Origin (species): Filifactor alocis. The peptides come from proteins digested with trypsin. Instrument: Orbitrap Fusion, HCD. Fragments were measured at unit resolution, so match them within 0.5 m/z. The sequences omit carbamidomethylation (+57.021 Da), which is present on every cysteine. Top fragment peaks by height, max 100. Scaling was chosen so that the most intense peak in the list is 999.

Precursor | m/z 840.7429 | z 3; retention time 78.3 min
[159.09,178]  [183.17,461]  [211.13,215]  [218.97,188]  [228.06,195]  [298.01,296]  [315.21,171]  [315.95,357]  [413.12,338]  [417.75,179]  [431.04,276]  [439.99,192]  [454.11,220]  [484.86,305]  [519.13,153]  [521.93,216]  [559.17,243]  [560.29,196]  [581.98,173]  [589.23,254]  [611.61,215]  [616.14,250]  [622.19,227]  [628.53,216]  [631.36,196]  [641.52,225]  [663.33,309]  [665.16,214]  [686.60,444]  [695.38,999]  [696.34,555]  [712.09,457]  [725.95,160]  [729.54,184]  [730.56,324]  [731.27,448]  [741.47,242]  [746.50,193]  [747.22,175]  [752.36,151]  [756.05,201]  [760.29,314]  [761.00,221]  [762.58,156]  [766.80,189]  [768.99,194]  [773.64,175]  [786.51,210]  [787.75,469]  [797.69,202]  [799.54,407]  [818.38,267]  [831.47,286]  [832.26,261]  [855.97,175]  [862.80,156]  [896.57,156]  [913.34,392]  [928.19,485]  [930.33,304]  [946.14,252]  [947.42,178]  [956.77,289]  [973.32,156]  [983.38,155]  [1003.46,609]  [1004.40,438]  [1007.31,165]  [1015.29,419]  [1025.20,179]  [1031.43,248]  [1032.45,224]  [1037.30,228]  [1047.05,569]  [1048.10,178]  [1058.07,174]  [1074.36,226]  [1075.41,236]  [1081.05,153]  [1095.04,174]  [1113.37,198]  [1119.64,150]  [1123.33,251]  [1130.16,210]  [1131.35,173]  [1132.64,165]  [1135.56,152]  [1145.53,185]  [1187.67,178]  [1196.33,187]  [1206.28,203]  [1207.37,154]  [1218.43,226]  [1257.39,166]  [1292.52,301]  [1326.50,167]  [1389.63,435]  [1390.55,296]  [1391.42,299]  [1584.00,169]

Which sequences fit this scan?
MSPLSDTTNLAPAM(ox)AGTDVFTHVK (prob. 0.99)

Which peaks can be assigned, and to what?
y13^2+ 695.38, y9 1003.46, b16^2+ or y15^2+ 787.75, y14^2+ 731.27, y9 isotope 1004.40, y13 1389.63, b3 315.95, y6 730.56, b9-NH3 930.33, y12 1292.52, y13 isotope 1390.55, b3-H2O 298.01, y10 1074.36, y5 or b6 631.36, y2-H2O 228.06, b2 218.97, b9 947.42, b23^2+ 1187.67

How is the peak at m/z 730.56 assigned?
The identity of the m/z 730.56 peak is y6: the last 6 residues (VFTHVK), charge 1+.

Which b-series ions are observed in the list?
b2, b3, b9 and b23.

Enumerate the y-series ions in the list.
y6, y9, y10, y12, y13 and y14.